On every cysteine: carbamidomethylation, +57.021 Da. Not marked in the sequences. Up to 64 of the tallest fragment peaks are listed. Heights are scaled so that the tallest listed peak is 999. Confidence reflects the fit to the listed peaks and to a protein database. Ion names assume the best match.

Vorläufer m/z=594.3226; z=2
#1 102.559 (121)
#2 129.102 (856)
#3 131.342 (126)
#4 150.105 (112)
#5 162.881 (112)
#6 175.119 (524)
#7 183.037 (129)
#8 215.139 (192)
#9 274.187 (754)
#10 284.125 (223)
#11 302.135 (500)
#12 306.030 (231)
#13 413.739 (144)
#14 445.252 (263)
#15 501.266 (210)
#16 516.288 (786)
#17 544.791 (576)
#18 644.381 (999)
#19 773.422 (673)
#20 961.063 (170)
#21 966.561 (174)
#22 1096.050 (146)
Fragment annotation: y1 = 175.119, b3-H2O = 284.125, b3 = 302.135, y4 = 445.252, y9++ = 501.266, y5 = 516.288, y10++ = 544.791, y6 = 644.381, y7 = 773.422
Hits:
1) VSDLEKAAAQR	99%
Mass error: +0.0 ppm; Cleavages seen: 8 of 10; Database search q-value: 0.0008

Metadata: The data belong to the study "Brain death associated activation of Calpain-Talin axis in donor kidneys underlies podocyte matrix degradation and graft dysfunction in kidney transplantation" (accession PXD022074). Species sampled: Homo sapiens. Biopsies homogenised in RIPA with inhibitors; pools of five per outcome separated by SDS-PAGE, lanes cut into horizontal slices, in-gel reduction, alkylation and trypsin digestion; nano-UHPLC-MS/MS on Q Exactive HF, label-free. The sample: run type: fraction series; material: kidney cortex biopsy, pooled; fraction: gel slice 04. Enzyme used for proteolysis: trypsin. The mass spectrometer was Q Exactive HF.